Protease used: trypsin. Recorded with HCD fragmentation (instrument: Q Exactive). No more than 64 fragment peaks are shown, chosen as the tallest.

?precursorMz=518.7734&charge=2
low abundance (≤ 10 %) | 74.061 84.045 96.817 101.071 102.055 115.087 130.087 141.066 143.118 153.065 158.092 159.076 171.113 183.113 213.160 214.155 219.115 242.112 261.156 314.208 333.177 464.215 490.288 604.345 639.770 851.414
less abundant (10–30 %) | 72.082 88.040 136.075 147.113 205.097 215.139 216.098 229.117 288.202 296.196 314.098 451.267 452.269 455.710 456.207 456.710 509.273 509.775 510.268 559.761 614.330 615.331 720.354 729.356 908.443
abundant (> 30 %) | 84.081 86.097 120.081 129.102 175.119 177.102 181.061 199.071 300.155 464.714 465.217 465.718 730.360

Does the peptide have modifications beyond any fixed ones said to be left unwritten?
Nope.

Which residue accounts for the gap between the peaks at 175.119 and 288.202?
Observed difference: 113.083. Matching residue: leucine or isoleucine (L/I). Residue mass: 113.084.

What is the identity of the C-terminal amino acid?
Residue: arginine (R).

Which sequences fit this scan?
KGTEEFGIR
Assignment confidence: very strong

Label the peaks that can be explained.
74.061 immonium T; 84.045 immonium E-H2O; 84.081 immonium K-NH3; 86.097 immonium L/I; 102.055 immonium E; 120.081 immonium F; 158.092 y1-NH3; 175.119 y1; 288.202 y2; 509.775 precursor-H2O++; 510.268 precursor-NH3++; 851.414 y7; 908.443 y8

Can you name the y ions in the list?
y1, y2, y7 and y8.

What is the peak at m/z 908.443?
The peak at m/z 908.443 is the ion y8, which here means the last 8 residues (GTEEFGIR), charge 1+.

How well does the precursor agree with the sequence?
The calculated value is m/z 518.7747, and the resulting error is -2.6 ppm.